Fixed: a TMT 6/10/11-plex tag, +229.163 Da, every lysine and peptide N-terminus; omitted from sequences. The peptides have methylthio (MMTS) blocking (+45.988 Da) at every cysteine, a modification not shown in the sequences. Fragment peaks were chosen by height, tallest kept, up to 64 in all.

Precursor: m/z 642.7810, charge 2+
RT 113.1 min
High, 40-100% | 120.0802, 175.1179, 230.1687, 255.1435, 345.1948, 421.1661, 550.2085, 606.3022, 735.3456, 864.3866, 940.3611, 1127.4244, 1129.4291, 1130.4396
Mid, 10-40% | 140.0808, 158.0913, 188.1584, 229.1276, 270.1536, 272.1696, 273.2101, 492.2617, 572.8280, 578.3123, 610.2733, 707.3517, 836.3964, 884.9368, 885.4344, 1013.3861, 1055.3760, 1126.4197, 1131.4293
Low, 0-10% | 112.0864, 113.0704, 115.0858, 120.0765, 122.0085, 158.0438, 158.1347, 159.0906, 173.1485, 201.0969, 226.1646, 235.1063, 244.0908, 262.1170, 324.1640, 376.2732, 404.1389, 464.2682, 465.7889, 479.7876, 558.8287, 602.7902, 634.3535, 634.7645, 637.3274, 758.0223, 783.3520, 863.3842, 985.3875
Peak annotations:
ion	m/z
y(1) +R	175.1179
y(2) +P	272.1696
y(3) +C	421.1661
y(4) +E	550.2085
y(7) +FNE	940.3611
b(1) +D	345.1948
b(2) +F	492.2617
b(3) +N	606.3022
b(4) +E	735.3456
b(5) +E	864.3866
b(6) +C	1013.3861
y(1)-NH3	158.0913
y(2)-NH3	255.1435
y(3)-NH3	404.1389
a(2)	464.2682
a(3)	578.3123
a(4)	707.3517
a(5)	836.3964
a(6)	985.3875
int(NE)	244.0908
int(FN)	262.1170
imm. R-NH3	112.0864
imm. F	120.0802
intact tag	230.1687
Rank 1: DFNEECPR, probability 99%
Modified residues: only the fixed ones
Chemical formula: C50[13C]4H82N13[15N]O18S2
Cleavages seen: 7 of 7
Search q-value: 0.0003
Order taken from the database: none

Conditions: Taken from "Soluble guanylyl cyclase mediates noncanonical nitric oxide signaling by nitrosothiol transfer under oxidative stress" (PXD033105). Species in the dataset: Mus musculus and Rattus norvegicus. Digestion: trypsin. Instrument used: Q Exactive HF.